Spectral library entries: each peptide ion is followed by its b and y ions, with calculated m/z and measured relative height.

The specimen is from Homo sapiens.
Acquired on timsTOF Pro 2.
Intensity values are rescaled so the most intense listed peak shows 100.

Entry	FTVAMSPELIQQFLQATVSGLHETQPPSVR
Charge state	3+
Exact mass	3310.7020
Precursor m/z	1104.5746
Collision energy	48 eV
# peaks
419.23 <100> = b4
550.27 <44> = b5
555.32 <39> = y5
637.30 <69> = b6
683.38 <42> = y6
789.92 <52> = y15 2+
863.40 <31> = b8
910.49 <66> = y17 2+
913.47 <16> = y8
976.48 <47> = b9
984.02 <47> = y18 2+
1048.05 <55> = y19 2+
1050.53 <35> = y9
1112.08 <63> = y20 2+
1168.62 <54> = y21 2+
1217.62 <46> = b11
1225.16 <50> = y22 2+
1264.65 <7> = b23 2+
1338.21 <37> = y24 2+
1381.73 <77> = y25 2+
1507.79 <20> = y14
$$$$

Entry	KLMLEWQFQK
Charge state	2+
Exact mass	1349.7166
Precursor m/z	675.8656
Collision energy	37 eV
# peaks
275.17 <83> = y2
422.24 <21> = y3
486.31 <49> = b4
550.30 <45> = y4
615.35 <78> = b5
736.38 <44> = y5
801.43 <100> = b6
865.42 <68> = y6
978.50 <56> = y7
1076.56 <45> = b8
1109.54 <38> = y8
$$$$

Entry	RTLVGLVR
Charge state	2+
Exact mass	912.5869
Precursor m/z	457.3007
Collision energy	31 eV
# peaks
258.16 <56> = b2
371.24 <77> = b3
444.29 <52> = y4
527.33 <53> = b5
543.36 <11> = y5
640.41 <100> = b6
656.45 <55> = y6
739.48 <20> = b7
757.49 <62> = y7
$$$$

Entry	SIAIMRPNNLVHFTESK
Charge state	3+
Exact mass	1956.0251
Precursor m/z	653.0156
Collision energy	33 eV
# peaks
234.14 <49> = y2
464.24 <14> = y4
611.30 <19> = y5
672.39 <31> = b6
747.41 <37> = b13 2+
748.36 <33> = y6
769.44 <29> = b7
786.90 <42> = y13 2+
843.44 <36> = y14 2+
847.43 <41> = y7
878.96 <100> = y15 2+
883.48 <36> = b8
1209.68 <13> = b11
1285.65 <12> = y11
$$$$

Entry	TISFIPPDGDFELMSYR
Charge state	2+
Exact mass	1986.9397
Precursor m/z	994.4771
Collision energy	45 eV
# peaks
302.17 <12> = b3
425.21 <20> = y3
449.24 <58> = b4
556.25 <23> = y4
562.32 <100> = b5
659.38 <23> = b6
669.34 <14> = y5
798.38 <21> = y6
871.46 <11> = b8
945.45 <16> = y7
1117.50 <15> = y9
1232.53 <14> = y10
1329.58 <25> = y11
1426.63 <38> = y12
1686.78 <8> = y14
$$$$

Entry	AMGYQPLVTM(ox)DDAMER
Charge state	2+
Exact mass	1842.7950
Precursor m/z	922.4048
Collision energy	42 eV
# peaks
423.17 <59> = b4
551.23 <24> = b5
621.27 <91> = y5
736.29 <100> = y6
761.37 <54> = b7
860.43 <94> = b8
883.33 <69> = y7
984.38 <56> = y8
1196.53 <29> = y10
1293.58 <69> = y11
1584.70 <46> = y13
$$$$